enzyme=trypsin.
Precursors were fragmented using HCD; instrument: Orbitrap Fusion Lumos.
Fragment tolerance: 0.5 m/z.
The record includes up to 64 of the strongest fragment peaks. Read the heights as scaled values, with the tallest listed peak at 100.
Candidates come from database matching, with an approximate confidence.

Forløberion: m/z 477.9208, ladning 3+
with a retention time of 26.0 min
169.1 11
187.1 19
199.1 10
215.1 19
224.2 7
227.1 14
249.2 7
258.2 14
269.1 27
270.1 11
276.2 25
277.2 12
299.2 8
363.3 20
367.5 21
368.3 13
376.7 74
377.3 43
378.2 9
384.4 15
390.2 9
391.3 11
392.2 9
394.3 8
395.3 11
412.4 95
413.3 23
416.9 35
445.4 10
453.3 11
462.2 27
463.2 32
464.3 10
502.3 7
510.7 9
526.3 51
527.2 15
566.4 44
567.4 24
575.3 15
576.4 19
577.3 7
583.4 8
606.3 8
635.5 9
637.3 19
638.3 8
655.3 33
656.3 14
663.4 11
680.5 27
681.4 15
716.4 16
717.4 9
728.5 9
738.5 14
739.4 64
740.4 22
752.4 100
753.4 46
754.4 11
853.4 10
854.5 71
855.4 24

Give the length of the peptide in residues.
Number of residues: 13.

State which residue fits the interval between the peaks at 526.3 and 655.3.
gap=129.0; residue=glutamate (E); residue mass=129.0

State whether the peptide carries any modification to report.
Negative.

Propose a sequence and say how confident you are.
KAVIPGNPEYSEK [99%]

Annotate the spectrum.
258.2 y2-H2O
276.2 y2
299.2 b3
363.3 y3
376.7 y6²⁺
384.4 a4
394.3 b4-H2O
395.3 b4-NH3
412.4 b4
413.3 b4 iso1
462.2 y8²⁺
510.7 y9²⁺
526.3 y4
527.2 y4 iso1
566.4 b6
637.3 y5-H2O
655.3 y5
656.3 y5 iso1
680.5 b7
681.4 b7 iso1
752.4 y6
753.4 y6 iso1

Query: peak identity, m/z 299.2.
The peak at m/z 299.2 belongs to b3, i.e. the first 3 residues (KAV), charge 1+.

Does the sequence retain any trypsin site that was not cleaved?
missed=1; after K1.

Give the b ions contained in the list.
b3, b4, b6 and b7.